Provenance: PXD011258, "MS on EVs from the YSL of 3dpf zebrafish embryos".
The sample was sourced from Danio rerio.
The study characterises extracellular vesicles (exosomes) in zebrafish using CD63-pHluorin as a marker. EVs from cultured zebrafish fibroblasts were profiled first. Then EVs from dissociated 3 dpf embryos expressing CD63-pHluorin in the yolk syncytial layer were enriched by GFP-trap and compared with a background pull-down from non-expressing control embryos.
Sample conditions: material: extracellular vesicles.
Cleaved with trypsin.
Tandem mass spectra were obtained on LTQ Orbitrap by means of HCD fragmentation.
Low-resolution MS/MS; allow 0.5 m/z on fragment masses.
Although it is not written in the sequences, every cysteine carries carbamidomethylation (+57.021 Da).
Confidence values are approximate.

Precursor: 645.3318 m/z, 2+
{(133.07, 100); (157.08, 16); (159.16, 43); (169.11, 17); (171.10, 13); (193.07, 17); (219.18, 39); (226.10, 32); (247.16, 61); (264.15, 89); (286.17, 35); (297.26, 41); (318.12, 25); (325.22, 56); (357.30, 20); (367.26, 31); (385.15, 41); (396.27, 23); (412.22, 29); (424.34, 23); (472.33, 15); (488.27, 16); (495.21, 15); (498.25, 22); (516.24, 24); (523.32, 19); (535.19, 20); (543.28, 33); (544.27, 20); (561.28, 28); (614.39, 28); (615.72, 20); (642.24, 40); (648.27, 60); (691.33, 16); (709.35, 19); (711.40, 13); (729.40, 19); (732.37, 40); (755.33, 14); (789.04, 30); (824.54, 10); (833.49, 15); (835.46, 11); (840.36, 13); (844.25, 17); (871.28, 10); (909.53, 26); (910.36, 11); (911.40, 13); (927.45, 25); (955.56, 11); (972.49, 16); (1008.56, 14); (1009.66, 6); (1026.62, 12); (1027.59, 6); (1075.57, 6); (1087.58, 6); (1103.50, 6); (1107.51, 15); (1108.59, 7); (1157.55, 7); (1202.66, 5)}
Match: VFAPAGVSPTVMN
P(correct): 99%
Could also be: -
Modified residues: none
Calculated monoisotopic mass: 1288.6486 Da
Error: +0.4 ppm
Matched intensity: 43%
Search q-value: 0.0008
Neutral mass: 1288.649 Da
Cleavage: one end was not made by the enzyme
Peaks accounted for: 133.07 y1, 264.15 y2, 561.28 y5, 648.27 y6, 972.49 y10, 247.16 b2, 318.12 b3, 543.28 b6, 642.24 b7, 729.40 b8, 927.45 b10, 1026.62 b11, 1157.55 b12, 711.40 b8-H2O, 909.53 b10-H2O, 1008.56 b11-H2O, 219.18 a2, 614.39 a7, 910.36 b10-H2O 13C, 1009.66 b11-H2O 13C, 1027.59 b11 13C